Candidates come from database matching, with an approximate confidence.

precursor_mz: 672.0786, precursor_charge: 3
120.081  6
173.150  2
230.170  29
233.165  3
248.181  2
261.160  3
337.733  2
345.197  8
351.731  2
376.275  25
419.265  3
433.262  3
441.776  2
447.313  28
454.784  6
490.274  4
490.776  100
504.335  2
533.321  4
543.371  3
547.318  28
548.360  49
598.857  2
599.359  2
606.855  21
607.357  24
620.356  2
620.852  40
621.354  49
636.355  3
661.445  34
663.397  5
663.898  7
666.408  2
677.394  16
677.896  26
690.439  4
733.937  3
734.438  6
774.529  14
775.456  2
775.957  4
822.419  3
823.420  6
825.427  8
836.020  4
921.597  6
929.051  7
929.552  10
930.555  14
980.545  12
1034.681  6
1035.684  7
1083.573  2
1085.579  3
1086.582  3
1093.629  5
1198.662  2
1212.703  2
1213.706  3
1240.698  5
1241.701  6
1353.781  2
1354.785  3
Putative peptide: (tmt)-DK(tmt)YDLFLLTAK(tmt) (prob. 99%)
Modifications: a TMT 6/10/11-plex tag on the N-terminus, a TMT 6/10/11-plex tag on K2 and a TMT 6/10/11-plex tag on K11 | Molecular formula: C87[13C]12H159N16[15N]3O24 | Calculated mass: 2013.2119 Da | Bonds covered: 10 of 10 | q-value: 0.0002 | Precursor neutral mass: 2013.214 Da
Ions assigned: 376.28: y(1)+; 447.31: y(2)+; 548.36: y(3)+; 661.45: y(4)+; 774.53: y(5)+; 921.60: y(6)+; 1034.68: y(7)+; 345.20: b(1)+; 351.73: b(2)++; 433.26: b(3)++; 980.55: b(4)+; 490.78: b(4)++; 1093.63: b(5)+; 547.32: b(5)++; 1240.70: b(6)+; 620.85: b(6)++; 1353.78: b(7)+; 677.39: b(7)++; 733.94: b(8)++; 775.46: b(9)-H2O++; 1212.70: a(6)+; 666.41: precursor-NH3+++; 233.17: int LF-CO; 261.16: int LF; 636.36: int K(tmt)YD; 120.08: imm F; 230.17: tag ion; 621.35: b(6)++ isotope; 677.90: b(7)++ isotope; 1035.68: y(7)+ isotope; 1213.71: a(6)+ isotope; 1241.70: b(6)+ isotope

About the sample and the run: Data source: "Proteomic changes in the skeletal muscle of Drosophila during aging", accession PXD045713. Sampled organism(s): Drosophila melanogaster. Recorded for this sample: run type: fraction series; strain: w1118; material: thorax (skeletal muscle), male; mixed conditions: age 1 week and 8 weeks; fraction: 8. The digesting enzyme was trypsin. Peptides were fragmented with HCD and the spectra were recorded on Orbitrap Fusion.